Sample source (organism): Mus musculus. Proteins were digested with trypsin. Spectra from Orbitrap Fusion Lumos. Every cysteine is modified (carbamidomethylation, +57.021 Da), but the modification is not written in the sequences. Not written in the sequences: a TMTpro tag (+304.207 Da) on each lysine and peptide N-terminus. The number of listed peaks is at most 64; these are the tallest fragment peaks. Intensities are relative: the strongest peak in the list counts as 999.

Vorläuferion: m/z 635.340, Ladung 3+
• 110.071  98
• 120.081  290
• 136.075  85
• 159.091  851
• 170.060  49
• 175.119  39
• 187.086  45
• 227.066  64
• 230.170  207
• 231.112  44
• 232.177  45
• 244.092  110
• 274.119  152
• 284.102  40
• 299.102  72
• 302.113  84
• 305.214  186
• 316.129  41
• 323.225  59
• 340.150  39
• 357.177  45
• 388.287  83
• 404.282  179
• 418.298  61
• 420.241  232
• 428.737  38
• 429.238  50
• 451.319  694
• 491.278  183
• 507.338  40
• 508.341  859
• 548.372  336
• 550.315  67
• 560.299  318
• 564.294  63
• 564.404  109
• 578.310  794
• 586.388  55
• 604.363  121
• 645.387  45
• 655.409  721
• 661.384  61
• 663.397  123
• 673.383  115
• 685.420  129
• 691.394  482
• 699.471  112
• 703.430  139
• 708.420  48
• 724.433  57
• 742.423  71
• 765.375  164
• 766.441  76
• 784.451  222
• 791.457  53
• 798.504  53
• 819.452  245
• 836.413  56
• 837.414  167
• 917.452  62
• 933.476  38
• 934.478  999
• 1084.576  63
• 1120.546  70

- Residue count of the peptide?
  The peptide is 11 residues long.

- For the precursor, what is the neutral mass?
  In daltons, 1902.998, from (m/z − 1.00728) × 3.

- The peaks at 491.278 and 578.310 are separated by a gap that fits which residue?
  The separation is 87.032, consistent with serine (S) at residue mass 87.032.

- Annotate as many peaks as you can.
  451.319: y1+ +K; 508.341: y2+ +G; 655.409: y3+ +F; 784.451: y4+ +E; 420.241: b1+ +D; 491.278: b2+ +A; 578.310: b3+ +S; 691.394: b4+ +L; 819.452: b5+ +Q; 934.478: b6+ +D; 766.441: y4-H2O+; 560.299: b3-H2O+; 673.383: b4-H2O+; 917.452: b6-NH3+; 550.315: a3+; 663.397: a4+; 791.457: a5+; 244.092: int. QD; 274.119: int. DW-CO; 302.113: int. DW; 316.129: int. WE; 357.177: int. LQD; 120.081: F immonium; 159.091: W immonium; 305.214: cleaved tag

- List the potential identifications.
  DASLQDWEFGK - 0.99

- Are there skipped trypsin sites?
  Missed cleavages: none.

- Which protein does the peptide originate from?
  182 kDa tankyrase-1-binding protein (Tnks1bp1, P58871), residues 874 to 884.

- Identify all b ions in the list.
  b1, b2, b3, b4, b5 and b6.